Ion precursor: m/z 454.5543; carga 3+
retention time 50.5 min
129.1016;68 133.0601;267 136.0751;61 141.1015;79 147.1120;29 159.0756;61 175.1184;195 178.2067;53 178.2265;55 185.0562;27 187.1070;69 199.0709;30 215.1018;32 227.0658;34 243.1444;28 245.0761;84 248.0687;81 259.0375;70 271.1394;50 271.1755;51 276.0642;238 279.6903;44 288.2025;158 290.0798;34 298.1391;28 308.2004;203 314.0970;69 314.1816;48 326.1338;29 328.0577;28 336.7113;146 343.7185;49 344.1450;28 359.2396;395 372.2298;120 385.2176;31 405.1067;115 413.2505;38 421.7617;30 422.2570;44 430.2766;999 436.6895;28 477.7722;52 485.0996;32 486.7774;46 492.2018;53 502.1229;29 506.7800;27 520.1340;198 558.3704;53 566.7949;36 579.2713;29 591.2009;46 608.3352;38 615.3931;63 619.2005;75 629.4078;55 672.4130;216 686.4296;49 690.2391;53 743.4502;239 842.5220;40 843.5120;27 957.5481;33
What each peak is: y1 175.1184, y2 288.2025, y3 359.2396, y4 430.2766, y5 672.4130, y5++ 336.7113, y6 743.4502, y6++ 372.2298, y7 842.5220, y7++ 421.7617, y8 957.5481, b2 276.0642, b3 405.1067, b4 520.1340, b5 619.2005, b6 690.2391, y2-NH3 271.1755, y4-NH3 413.2505, b4-H2O 502.1229, a2 248.0687, internal-DV-CO 187.1070, internal-DV 215.1018, internal-ED-H2O 227.0658, internal-ED 245.0761, internal-C[Carbamidomethyl]E 290.0798, internal-AK[GG] 314.1816, internal-EDV-H2O 326.1338, internal-EDV 344.1450, internal-AK[GG]A 385.2176
Peptide candidates: {"DC[Carbamidomethyl]EDVAK[GG]AALR": "very strong"}
PTMs: carbamidomethylation on C2 and a diglycine remnant of ubiquitin on K7; Molecular formula: C54H92N18O21S; Calculated mass: 1360.6405 Da; Matched intensity: 66%; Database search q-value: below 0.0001; Taxon: Homo sapiens; Precursor neutral mass: 1360.641 Da

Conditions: Sample from Homo sapiens. Recorded for this sample: strain: HEK293T; material: cells; genotype: mysterin RING finger mutant (H4014N) overexpression; extract: K-ε-GG ubiquitin remnant peptide enrichment. Proteolytic enzyme: trypsin. Recorded with HCD fragmentation (instrument: Orbitrap Fusion Lumos).